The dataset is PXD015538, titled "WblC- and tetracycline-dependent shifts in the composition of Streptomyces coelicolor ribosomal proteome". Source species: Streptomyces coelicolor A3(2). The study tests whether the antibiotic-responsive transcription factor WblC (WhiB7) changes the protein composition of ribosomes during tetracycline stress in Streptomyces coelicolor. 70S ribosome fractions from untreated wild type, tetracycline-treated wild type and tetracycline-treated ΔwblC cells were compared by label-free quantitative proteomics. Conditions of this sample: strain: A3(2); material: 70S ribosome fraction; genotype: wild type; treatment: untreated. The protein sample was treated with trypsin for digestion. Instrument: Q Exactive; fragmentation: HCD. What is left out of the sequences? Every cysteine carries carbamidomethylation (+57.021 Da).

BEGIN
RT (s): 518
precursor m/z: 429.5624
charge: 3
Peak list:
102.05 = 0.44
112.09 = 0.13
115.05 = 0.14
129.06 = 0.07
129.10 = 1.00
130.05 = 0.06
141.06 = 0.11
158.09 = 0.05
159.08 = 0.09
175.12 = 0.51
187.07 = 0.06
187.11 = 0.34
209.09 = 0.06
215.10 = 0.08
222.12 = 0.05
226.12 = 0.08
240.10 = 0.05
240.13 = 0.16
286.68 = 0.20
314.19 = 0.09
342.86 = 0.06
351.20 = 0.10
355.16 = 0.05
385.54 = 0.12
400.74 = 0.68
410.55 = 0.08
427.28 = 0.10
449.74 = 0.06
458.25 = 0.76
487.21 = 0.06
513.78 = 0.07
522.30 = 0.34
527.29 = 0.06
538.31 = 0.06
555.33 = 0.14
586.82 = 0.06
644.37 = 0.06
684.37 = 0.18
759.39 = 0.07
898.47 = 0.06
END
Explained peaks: {"y1 +R": 175.12, "y4^2+ +QIR": 286.68, "y5^2+ +E": 351.20, "y6^2+ +V": 400.74, "y7^2+ +D": 458.25, "y8^2+ +K": 522.30, "y9^2+ +E": 586.82, "y10^3+ +G": 410.55, "b2 +GG": 115.05, "b5 +EKD": 487.21, "y1-NH3": 158.09, "y2-NH3": 314.19, "y3-NH3": 427.28, "y4-NH3": 555.33, "y5-NH3": 684.37, "y7-NH3": 898.47, "y7-NH3^2+": 449.74, "y8-NH3^2+": 513.78, "b4-NH3": 355.16, "internal GE-CO": 159.08, "internal GE": 187.07, "internal DV-CO": 187.11, "internal DV": 215.10, "internal EQIR": 527.29, "imm. E": 102.05, "imm. R-NH3": 112.09}
Candidate: GGEKDVEQIRR
Confidence: firm, 99%
Modifications: none | Chemical formula: C52H91N19O19 | Calculated mass: 1285.6739 Da | Protein: Large ribosomal subunit protein bL9 (rplI, Q9X8U5) | Neutral mass: 1285.665 Da